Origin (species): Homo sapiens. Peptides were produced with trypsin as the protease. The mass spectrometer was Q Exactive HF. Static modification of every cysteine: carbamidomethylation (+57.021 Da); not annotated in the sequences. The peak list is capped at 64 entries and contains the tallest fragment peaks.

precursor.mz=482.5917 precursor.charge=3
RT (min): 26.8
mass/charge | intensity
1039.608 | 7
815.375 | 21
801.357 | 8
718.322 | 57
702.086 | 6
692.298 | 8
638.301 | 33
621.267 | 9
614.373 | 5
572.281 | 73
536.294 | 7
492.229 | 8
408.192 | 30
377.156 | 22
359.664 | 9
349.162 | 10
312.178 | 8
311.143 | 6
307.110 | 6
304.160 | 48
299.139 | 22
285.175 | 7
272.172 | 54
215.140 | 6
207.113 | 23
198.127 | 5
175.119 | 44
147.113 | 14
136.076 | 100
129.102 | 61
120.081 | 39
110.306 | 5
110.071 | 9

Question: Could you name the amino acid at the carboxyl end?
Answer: Lysine, written K.

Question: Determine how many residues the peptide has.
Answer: It has 12 residues.

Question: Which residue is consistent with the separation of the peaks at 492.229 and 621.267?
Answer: Peak-to-peak difference 129.038; matches glutamate (E), residue mass 129.043.

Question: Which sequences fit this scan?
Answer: KKLFNPPEESEK
ID confidence: 99%

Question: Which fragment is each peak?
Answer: 129.102 = b2++, 718.322 = y6+, 120.081 = Imm-F, 408.192 = y7++, 815.375 = y7+, 147.113 = y1+, 359.664 = y6++, 621.267 = y5+, 492.229 = y4+, 311.143 = y5++, 614.373 = b5-NH3+